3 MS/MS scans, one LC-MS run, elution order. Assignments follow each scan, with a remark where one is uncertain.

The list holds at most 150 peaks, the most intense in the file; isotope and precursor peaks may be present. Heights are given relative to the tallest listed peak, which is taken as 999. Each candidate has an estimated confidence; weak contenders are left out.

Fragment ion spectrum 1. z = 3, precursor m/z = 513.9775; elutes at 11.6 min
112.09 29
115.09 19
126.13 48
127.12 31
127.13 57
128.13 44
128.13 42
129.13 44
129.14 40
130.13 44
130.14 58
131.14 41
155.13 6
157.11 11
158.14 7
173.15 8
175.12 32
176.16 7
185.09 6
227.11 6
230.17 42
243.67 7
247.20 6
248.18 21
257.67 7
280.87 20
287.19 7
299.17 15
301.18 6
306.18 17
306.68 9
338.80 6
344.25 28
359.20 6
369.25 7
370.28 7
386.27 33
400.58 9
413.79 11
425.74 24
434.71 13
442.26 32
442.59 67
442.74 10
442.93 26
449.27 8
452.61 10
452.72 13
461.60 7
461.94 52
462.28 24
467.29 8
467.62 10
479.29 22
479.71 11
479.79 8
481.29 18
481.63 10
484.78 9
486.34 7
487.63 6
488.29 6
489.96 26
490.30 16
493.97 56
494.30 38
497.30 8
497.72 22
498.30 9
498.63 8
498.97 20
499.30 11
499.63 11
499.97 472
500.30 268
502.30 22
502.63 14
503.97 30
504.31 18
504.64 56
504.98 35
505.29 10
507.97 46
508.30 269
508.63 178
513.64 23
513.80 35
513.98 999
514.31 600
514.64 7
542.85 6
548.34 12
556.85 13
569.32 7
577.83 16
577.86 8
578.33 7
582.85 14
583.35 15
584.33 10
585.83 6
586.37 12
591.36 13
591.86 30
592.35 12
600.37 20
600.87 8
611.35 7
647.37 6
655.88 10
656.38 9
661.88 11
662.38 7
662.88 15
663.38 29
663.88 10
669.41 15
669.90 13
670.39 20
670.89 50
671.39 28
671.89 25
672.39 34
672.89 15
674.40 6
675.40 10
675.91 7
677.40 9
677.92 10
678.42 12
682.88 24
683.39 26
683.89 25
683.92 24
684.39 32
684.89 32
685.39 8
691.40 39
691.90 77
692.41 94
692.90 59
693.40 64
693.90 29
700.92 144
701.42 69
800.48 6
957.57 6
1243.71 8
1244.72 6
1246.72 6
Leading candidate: [TMT6plex]-RSQAIPGELALR - 85%; or other - 15%
Formula: C64[13C]4H119N20[15N]O19
Precursor mass error: +0.7 ppm
Intensity explained: 47%
Neutral mass: 1538.911 Da
Order not fixed by the main ion series: S2-Q3, A4-L11
Peaks accounted for: 175.12 is y1+, 577.83 is y11++, 386.27 is b1+, 301.18 is b3++, 157.11 is y1-H2O+, 569.32 is y11-NH3++, 583.35 is b3-H2O+, 584.33 is b3-NH3+, 674.40 is b11-H2O++, 507.97 is prec-H2O+++, 508.30 is prec-NH3+++, 513.98 is prec+++, 112.09 is imm R-NH3, 230.17 is intact tag, 126.13 is reporter, 127.12 is reporter, 127.13 is reporter, 128.13 is reporter, 128.13 is reporter, 129.13 is reporter, 129.14 is reporter, 130.13 is reporter, 130.14 is reporter, 131.14 is reporter, 508.63 is prec-NH3+++ isotope, 514.31 is prec+++ isotope, 514.64 is prec+++ 2nd isotope, 578.33 is y11++ isotope

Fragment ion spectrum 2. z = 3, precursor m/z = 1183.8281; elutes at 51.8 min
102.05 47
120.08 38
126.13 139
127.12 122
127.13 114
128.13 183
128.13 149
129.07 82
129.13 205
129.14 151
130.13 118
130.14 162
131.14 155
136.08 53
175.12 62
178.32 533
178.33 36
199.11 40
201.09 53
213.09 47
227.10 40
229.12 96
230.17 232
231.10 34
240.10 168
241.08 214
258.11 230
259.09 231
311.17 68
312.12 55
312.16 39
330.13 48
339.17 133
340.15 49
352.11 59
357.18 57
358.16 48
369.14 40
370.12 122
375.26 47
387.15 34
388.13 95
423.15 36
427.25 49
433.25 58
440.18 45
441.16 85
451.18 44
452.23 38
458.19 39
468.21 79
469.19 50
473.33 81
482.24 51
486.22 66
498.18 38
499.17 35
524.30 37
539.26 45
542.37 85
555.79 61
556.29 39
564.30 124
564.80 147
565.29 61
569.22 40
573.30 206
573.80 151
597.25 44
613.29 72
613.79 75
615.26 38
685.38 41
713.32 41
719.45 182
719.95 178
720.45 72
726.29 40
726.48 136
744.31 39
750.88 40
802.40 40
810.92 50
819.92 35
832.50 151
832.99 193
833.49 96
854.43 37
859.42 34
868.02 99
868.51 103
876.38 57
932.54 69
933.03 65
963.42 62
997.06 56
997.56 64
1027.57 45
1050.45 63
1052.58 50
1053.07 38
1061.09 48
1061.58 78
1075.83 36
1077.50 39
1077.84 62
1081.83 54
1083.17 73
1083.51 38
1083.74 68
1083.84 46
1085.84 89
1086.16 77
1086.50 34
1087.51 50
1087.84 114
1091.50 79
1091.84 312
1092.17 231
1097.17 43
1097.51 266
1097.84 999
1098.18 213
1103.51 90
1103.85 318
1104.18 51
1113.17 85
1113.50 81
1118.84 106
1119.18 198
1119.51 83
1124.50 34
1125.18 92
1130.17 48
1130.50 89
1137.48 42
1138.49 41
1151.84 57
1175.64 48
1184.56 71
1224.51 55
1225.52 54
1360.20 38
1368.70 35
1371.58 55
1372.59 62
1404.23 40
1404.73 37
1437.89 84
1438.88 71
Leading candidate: [TMT6plex]-AGS[Phospho]RRGS[Phospho]FDATGSGFSM[Oxidation]TFSSSSYSSSGYGR - 30%; or [TMT6plex]-AGS[Phospho]RRGSFDATGSGFSM[Oxidation]T[Phospho]FSSSSYSSSGYGR - 15%; or [TMT6plex]-AGS[Phospho]RRGSFDATGSGFS[Phospho]M[Oxidation]TFSSSSYSSSGYGR - 15%; or [TMT6plex]-AGS[Phospho]RRGSFDATGS[Phospho]GFSM[Oxidation]TFSSSSYSSSGYGR - 10%; or other - 30%
Neutral mass: 3548.462 Da
Peaks accounted for (top candidate): 175.12 is y1+, 452.23 is y4+, 539.26 is y5+, 713.32 is y7+, 876.38 is y8+, 963.42 is y9+, 1050.45 is y10+, 1137.48 is y11+, 1224.51 is y12+, 1371.58 is y13+, 427.25 is b3-H3PO4+, 482.24 is b7-H3PO4++, 613.29 is b9-H3PO4++, 120.08 is imm F, 136.08 is imm Y, 230.17 is intact tag, 126.13 is reporter, 127.12 is reporter, 127.13 is reporter, 128.13 is reporter, 128.13 is reporter, 129.13 is reporter, 129.14 is reporter, 130.13 is reporter, 130.14 is reporter, 131.14 is reporter, 613.79 is b9-H3PO4++ isotope, 1138.49 is y11+ isotope, 1225.52 is y12+ isotope, 1372.59 is y13+ isotope

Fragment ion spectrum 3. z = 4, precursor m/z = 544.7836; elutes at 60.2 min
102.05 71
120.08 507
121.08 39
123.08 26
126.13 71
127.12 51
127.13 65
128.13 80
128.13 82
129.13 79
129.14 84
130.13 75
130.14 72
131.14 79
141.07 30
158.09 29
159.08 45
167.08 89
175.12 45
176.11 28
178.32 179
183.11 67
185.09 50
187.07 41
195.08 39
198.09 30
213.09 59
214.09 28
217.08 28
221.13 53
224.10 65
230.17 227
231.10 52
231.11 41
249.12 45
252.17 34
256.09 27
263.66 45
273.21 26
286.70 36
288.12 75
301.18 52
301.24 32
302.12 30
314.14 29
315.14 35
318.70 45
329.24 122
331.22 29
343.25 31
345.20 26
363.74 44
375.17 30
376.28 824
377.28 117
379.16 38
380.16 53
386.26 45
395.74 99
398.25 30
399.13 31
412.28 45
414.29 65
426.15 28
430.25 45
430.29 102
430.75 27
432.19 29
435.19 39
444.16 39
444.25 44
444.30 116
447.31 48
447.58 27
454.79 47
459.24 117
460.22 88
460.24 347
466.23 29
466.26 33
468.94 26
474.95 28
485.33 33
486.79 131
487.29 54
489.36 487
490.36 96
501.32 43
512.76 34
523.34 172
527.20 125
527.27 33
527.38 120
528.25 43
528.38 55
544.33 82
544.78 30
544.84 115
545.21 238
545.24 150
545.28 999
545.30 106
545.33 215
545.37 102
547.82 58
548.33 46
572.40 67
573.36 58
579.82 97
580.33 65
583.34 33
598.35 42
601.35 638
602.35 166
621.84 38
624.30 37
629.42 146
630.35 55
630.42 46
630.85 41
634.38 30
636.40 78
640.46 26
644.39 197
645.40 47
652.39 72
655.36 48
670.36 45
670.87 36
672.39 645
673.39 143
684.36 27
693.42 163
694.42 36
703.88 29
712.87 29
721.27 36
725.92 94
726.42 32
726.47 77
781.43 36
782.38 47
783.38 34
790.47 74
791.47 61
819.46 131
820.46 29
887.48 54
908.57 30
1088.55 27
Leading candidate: [TMT6plex]-VTNGAFTGEIS[Phospho]PGM[Oxidation]IK[TMT6plex] - 99%
Formula: C87[13C]8H157N20[15N]2O31PS
Precursor mass error: +0.0 ppm
Intensity explained: 56%
Neutral mass: 2175.105 Da
Order not fixed by the main ion series: N3-G4, T7-S11
Peaks accounted for: 376.28 is y1+, 489.36 is y2+, 636.40 is y3+, 318.70 is y3++, 693.42 is y4+, 790.47 is y5+, 395.74 is y5++, 329.24 is b1+, 430.29 is b2+, 601.35 is b4+, 672.39 is b5+, 819.46 is b6+, 572.40 is y3-CH4SO+, 286.70 is y3-CH4SO++, 629.42 is y4-CH4SO+, 726.47 is y5-CH4SO+, 363.74 is y5-CH4SO++, 430.25 is y6-H3PO4++, 486.79 is y7-H3PO4++, 527.27 is y7-NH3++, 579.82 is y9-H3PO4++, 630.35 is y10-H3PO4++, 703.88 is y11-H3PO4++, 412.28 is b2-H2O+, 583.34 is b4-H2O+, 655.36 is b5-NH3+, 1088.55 is b9-H2O+, 301.24 is a1+, 573.36 is a4+, 644.39 is a5+, 791.47 is a6+, 544.78 is prec++++, 141.07 is int(TG-H2O), 159.08 is int(TG), 187.07 is int(GE), 221.13 is int(FT-CO), 231.11 is int(FT-H2O), 249.12 is int(FT), 288.12 is int(TGE), 302.12 is int(PGM[Oxidation]), 435.19 is int(FTGE), 102.05 is imm E, 120.08 is imm F, 230.17 is intact tag, 126.13 is reporter, 127.12 is reporter, 127.13 is reporter, 128.13 is reporter, 128.13 is reporter, 129.13 is reporter, 129.14 is reporter, 130.13 is reporter, 130.14 is reporter, 131.14 is reporter, 121.08 is imm F isotope, 377.28 is y1+ isotope, 430.75 is y6-H3PO4++ isotope, 487.29 is y7-H3PO4++ isotope, 490.36 is y2+ isotope, 580.33 is y9-H3PO4++ isotope, 602.35 is b4+ isotope, 630.42 is y4-CH4SO+ isotope, 630.85 is y10-H3PO4++ isotope, 645.40 is a5+ isotope, 673.39 is b5+ isotope, 694.42 is y4+ isotope, 820.46 is b6+ isotope

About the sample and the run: The sample analysed here came from Mus musculus. Sample conditions: strain: C57BL/6J; material: quadriceps muscle; extract: TiO2 phosphopeptide enrichment (acetyl-lysine flow-through); sex: male; mixed groups: young, aged, aged + Corylin, pooled reference. Digestion of the proteins employed trypsin. The mass spectrometer was Orbitrap Fusion Lumos.